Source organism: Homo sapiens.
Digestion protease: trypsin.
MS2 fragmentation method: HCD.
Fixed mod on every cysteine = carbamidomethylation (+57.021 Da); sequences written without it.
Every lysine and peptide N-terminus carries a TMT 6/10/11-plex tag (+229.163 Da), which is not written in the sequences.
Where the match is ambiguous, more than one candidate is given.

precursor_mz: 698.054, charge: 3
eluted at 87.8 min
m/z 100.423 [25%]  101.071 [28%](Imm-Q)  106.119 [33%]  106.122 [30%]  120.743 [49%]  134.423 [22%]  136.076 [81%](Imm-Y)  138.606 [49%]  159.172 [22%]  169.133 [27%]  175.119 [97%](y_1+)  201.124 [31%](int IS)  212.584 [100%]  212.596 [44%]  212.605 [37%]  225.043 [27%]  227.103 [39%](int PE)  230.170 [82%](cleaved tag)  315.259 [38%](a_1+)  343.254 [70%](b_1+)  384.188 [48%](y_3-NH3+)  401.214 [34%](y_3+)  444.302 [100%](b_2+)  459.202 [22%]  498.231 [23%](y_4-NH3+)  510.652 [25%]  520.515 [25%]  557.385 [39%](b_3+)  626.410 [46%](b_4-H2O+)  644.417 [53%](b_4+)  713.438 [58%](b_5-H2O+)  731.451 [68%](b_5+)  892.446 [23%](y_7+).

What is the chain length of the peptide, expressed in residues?
A total of 16 residues.

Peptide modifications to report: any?
No reportable modification.

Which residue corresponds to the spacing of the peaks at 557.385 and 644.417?
The interval measures 87.032 and matches serine (S), residue mass 87.032.

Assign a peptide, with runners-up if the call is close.
ITISSLQDLTLYNPER (prob. 99%)